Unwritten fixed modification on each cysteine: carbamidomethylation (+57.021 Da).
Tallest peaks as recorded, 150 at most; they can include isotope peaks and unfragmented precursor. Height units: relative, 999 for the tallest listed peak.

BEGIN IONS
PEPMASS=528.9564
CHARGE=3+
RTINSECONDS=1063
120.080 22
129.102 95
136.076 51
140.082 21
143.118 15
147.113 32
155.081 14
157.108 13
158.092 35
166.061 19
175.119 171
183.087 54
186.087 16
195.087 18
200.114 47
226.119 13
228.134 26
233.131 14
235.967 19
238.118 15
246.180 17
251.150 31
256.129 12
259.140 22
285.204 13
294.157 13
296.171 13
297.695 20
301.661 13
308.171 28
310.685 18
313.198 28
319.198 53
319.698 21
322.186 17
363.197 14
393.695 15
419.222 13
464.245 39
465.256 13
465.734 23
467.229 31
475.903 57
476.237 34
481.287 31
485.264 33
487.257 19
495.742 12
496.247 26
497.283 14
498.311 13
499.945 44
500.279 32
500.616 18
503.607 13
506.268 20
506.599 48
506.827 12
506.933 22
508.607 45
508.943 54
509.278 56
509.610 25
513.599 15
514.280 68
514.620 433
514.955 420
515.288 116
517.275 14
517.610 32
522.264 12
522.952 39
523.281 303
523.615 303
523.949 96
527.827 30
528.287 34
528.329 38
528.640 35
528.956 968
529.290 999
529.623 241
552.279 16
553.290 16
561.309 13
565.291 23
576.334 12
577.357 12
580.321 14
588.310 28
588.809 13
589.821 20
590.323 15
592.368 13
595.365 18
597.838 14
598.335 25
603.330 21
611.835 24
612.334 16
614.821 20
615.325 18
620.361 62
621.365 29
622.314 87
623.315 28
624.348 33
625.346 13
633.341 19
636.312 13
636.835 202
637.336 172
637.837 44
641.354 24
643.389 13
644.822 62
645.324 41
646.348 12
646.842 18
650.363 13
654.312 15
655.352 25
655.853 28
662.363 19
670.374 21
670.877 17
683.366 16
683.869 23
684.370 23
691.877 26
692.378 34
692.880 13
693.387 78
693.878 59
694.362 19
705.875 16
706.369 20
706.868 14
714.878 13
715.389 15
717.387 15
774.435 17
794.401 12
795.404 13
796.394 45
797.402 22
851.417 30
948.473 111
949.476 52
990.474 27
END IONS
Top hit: [+43.0058]-RLPARPGTAGTTSTR
Conf.: 99%
Other contenders: none in contention
Modified residues: carbamylation on the N-terminus; Chemical formula: C64H113N25O22; Calculated mass: 1583.8492 Da; Error: -1.2 ppm; Explained intensity: 57%; Organism: Homo sapiens; Order not shown by the fragments: T8-A9
Ions assigned: PG internal = 155.081 | y1-H2O = 157.108 | y1-NH3 = 158.092 | y1 = 175.119 | b1 = 200.114 | PGT-H2O internal = 238.118 | PGT internal = 256.129 | y2-NH3 = 259.140 | a2 = 285.204 | b2-NH3 = 296.171 | b5-NH3^2 = 310.685 | b2 = 313.198 | b5^2 = 319.198 | b5^2+i = 319.698 | y3 = 363.197 | y4 = 464.245 | y10-H2O^2 = 465.734 | b4 = 481.287 | precursor-H2O^3 = 522.952 | precursor-NH3^3 = 523.281 | precursor-NH3^3+i = 523.615 | precursor-NH3^3+2i = 523.949 | precursor^3 = 528.956 | precursor^3+i = 529.290 | precursor^3+2i = 529.623 | b11^2 = 561.309 | y5 = 565.291 | PARPGT internal = 580.321 | y12^2 = 588.310 | y12^2+i = 588.809 | b12^2 = 611.835 | b12^2+i = 612.334 | b5-NH3 = 620.361 | b5-NH3+i = 621.365 | y6 = 622.314 | y6+i = 623.315 | y13^2 = 636.835 | y13^2+i = 637.336 | y13^2+2i = 637.837 | b13-H2O^2 = 646.348 | b13-NH3^2 = 646.842 | b13^2 = 655.352 | b13^2+i = 655.853 | y14-H2O^2 = 684.370 | b14^2 = 705.875 | b7-NH3 = 774.435 | y8 = 794.401 | y9 = 851.417 | y10 = 948.473 | y10+i = 949.476

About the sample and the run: The biological source of the sample is Homo sapiens. Recorded for this sample: clinical group: histologically normal; time: adult; material: natural killer cells; extract: basic reversed-phase peptide fractionation; method: basic reversed-phase fractionation, LTQ Orbitrap Elite; fraction: 25. The proteins had been digested by trypsin. Fragmentation = HCD.